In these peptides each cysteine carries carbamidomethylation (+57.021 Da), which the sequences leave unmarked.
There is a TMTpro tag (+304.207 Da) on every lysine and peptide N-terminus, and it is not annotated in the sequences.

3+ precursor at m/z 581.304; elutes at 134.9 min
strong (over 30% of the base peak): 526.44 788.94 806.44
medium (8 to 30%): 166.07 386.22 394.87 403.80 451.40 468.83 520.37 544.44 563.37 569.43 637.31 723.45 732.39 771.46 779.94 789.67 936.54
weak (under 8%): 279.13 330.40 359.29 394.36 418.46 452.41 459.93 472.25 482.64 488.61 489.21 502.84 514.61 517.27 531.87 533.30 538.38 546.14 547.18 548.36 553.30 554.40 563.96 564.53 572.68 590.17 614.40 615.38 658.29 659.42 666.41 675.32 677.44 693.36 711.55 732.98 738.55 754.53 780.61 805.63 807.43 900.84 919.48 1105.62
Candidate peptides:
1. VEGSEPTTPFNLF 99%
Mods: only the fixed ones
Molecular formula: C74[13C]7H121N15[15N]2O25
Calculated monoisotopic mass: 1740.8895 Da
Intensity explained: 53%
Bond coverage: 8 of 12
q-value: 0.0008
Protein: Nucleolin (Ncl, P09405)
Taxon: Mus musculus
Measured neutral mass: 1740.890 Da
Specificity: one end was not made by the enzyme
Order not fixed by the main ion series: V1-E2, G3-S4, P6-T7, P9-F10
Annotation:
- y1, 166.07
- y2, 279.13
- b5^2+, 403.80
- b7^2+, 502.84
- b2, 533.30
- b8-18^2+, 544.44
- b8^2+, 553.30
- y5, 637.31
- b10^2+, 675.32
- b4, 677.44
- b11-18^2+, 723.45
- b11^2+, 732.39
- b12-18^2+, 779.94
- b12^2+, 788.94
- b5, 806.44
- b5 isotope, 807.43
- y8-17, 919.48
- y8, 936.54
- b8, 1105.62

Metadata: Species: Mus musculus. Proteomics part of a multi-omics study of retinal aging across nine genetically diverse mouse strains (C57BL/6J, 129S1/SvImJ, NZO/HlLtJ, WSB/EiJ, CAST/EiJ, PWK/PhJ, NOD/ShiLtJ, A/J, BALB/cJ) at 4, 12 and 18+ months in both sexes. Retinal samples were randomized into TMTpro 16-plex multiplexes with a pooled carrier channel, so each run mixes strains and ages. Conditions of this sample: material: retina; mixed conditions: nine mouse strains at 4, 12 and 18 months, both sexes, plus pooled carrier channel. Digestion of the proteins employed trypsin. These are CID spectra acquired on Orbitrap Eclipse. MS2 resolution: low (0.5 m/z tolerance).